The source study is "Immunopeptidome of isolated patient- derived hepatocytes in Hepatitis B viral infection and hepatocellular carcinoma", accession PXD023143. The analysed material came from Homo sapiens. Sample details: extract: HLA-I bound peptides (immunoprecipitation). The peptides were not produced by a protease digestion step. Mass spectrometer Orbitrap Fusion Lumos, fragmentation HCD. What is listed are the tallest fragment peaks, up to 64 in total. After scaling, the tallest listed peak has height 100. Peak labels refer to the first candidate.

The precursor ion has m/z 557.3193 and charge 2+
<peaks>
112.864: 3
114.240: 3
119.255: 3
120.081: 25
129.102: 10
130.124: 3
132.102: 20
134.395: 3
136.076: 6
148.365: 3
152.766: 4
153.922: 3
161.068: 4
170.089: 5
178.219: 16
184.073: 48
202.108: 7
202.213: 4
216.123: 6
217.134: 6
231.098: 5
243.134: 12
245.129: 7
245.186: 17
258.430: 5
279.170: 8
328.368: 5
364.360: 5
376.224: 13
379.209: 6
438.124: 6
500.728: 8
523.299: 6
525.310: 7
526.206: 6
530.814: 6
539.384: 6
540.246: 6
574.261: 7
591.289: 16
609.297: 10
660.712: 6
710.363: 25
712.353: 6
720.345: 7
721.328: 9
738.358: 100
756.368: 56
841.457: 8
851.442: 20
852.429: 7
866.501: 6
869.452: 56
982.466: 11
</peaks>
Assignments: 132.102 = y1; 245.186 = y2; 379.209 = b3; 609.297 = b5; 756.368 = b6; 869.452 = b7; 591.289 = b5-H2O; 738.358 = b6-H2O; 851.442 = b7-H2O; 852.429 = b7-NH3; 841.457 = a7; 231.098 = internal ET; 243.134 = internal IE; 120.081 = imm(F)
Suggested sequence: QHIETFLIL
Confidence in the match: almost certain
Modified residues: none; Error: +0.9 ppm; Matched intensity: 54%; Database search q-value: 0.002; Protein match: Adenylate cyclase type 6 (ADCY6, O43306); Location: 545-553; Neutral mass: 1112.624 Da; Residues the ladder does not order: Q1-I3, E4-T5